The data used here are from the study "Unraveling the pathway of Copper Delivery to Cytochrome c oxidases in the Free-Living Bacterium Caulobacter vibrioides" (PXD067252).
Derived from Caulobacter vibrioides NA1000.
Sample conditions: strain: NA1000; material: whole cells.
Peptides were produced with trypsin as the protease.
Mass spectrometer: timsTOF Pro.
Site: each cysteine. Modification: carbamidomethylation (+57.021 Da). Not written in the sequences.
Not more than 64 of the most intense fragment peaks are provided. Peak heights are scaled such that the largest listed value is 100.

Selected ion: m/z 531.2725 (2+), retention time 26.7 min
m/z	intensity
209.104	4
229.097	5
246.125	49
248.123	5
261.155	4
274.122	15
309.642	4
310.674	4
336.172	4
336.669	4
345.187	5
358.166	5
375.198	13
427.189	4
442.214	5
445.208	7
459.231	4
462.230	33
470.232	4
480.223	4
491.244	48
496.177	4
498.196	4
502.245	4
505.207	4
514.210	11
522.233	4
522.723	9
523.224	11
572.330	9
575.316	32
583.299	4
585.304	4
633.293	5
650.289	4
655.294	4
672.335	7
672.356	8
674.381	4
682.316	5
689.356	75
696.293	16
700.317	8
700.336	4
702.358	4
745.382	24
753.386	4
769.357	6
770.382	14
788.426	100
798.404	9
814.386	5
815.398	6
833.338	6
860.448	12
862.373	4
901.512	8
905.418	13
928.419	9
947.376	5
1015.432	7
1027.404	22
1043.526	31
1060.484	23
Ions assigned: 261.155 -> y3 +GGK; 375.198 -> y4 +N; 462.230 -> y5 +S; 575.316 -> y6 +L; 689.356 -> y7 +N; 345.187 -> y7²⁺; 788.426 -> y8 +V; 901.512 -> y9 +L; 274.122 -> b2 +CL; 445.208 -> y5-NH3; 672.335 -> y7-NH3; 336.172 -> y7-H2O²⁺; 336.669 -> y7-NH3²⁺; 583.299 -> b5-NH3; 246.125 -> a2
Candidate: CLVNLSNGGK (prob. 0.99)
PTMs: only the fixed ones
Elemental formula: C43H76N14O15S
Calculated mass: 1060.5335 Da
Precursor mass error: -2.9 ppm
Matched intensity: 46%
Backbone bonds with an ion: 7 of 9
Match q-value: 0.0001
Protein's organism: Caulobacter vibrioides
Residues the ladder does not order: G8-K10